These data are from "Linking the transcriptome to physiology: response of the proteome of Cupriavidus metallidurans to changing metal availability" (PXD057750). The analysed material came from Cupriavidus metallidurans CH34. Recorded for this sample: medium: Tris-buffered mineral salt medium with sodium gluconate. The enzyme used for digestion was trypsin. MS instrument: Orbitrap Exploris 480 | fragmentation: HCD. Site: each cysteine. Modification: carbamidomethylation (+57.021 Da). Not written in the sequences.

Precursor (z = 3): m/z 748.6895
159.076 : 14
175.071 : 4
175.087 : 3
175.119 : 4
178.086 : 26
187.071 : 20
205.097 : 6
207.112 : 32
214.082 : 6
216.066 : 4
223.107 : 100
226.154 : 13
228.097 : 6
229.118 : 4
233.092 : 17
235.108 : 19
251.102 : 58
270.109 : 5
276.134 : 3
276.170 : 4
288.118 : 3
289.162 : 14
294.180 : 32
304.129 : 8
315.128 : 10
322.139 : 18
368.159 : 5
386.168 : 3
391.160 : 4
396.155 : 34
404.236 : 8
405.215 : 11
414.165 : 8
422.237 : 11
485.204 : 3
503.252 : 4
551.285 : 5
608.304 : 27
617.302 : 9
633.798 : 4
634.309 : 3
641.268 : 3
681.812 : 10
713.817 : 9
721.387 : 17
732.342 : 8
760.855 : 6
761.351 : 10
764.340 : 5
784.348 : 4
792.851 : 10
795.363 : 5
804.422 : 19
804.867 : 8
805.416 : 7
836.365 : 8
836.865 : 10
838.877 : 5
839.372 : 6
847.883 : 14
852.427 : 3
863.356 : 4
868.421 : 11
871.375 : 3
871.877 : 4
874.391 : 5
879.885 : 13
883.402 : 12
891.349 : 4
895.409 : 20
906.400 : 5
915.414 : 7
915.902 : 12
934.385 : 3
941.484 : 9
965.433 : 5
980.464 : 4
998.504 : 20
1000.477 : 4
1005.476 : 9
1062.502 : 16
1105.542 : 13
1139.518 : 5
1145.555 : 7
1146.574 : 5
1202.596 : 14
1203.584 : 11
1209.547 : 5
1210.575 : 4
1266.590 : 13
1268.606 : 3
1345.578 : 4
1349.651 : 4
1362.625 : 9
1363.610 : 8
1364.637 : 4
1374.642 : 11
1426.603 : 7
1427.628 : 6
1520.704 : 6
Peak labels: 175.119 y1; 289.162 y2; 503.252 y4; 617.302 y5; 895.409 y7; 1105.542 y9; 1374.642 y12; 187.071 b2; 1139.518 b11; 1349.651 b13; 159.076 a2
Likeliest peptide: GEVEETPKPGDPLFMNVDNR, 0.90
Modified residues: none
Monoisotopic mass: 2243.0528 Da
Error: -2.7 ppm
Intensity explained: 11%
Backbone bonds with an ion: 8 of 19
From protein: Hydroxypyruvate reductase (ttuD, Q1LRD5)
Residues: 238-257
Protein's organism: Cupriavidus metallidurans
Neutral mass: 2243.047 Da
Residues whose order the peaks leave open: G1-E2, V3-K8, P9-D11, P12-L13, F14-M15, V17-D18
Probable co-eluting peptide: YSYASSGTCGFGHM[+15.9949]LGEQFK/3 at m/z 748.32, with 251.102 b2; 294.180 y2; 414.165 b3; 422.237 y3; 485.204 b4; 608.304 y5; 721.387 y6; 868.421 y7; 1005.476 y8; 1062.502 y9; 1266.590 y11